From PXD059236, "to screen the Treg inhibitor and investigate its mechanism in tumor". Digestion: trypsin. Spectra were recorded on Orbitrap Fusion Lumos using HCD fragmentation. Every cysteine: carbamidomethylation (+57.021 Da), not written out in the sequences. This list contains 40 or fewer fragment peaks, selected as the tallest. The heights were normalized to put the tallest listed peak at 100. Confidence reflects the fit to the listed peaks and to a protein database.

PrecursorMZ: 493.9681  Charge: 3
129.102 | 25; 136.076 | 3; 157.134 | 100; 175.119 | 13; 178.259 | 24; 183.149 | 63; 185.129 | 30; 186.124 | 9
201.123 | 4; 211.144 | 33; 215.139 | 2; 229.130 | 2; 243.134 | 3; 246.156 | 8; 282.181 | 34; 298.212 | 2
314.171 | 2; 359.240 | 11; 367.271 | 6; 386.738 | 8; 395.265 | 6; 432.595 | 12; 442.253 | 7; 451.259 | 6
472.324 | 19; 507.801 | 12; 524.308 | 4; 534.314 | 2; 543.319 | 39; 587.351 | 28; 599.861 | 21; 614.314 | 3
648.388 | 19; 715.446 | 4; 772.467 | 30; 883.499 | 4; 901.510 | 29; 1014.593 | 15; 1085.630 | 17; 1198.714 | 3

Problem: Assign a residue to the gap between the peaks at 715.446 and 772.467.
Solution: They sit 57.021 apart, and that matches glycine (G) (residue mass 57.021).

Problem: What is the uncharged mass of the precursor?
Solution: The neutral mass is 1478.882 Da, from (m/z − 1.00728) × 3.

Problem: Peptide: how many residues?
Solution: It has 14 residues.

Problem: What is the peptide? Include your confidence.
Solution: AIPLALEGKDLLAR
Est. probability: 99%

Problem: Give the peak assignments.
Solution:
157.134: a2
175.119: y1
183.149: int(IP-CO)
185.129: b2
186.124: int(GK)
211.144: int(IP)
215.139: int(LE-CO)
229.130: y2-NH3
243.134: int(LE)
246.156: y2
282.181: b3
298.212: int(LAL)
314.171: int(ALE)
359.240: y3
367.271: a4
386.738: y7^2+
395.265: b4
432.595: y12^3+
442.253: y8-H2O^2+
451.259: y8^2+
472.324: y4
507.801: y9^2+
524.308: int(PLALE)
534.314: y10-H2O^2+
543.319: y10^2+
587.351: y5
599.861: y11^2+
648.388: y12^2+
715.446: y6
772.467: y7
883.499: y8-H2O
901.510: y8
1014.593: y9
1085.630: y10
1198.714: y11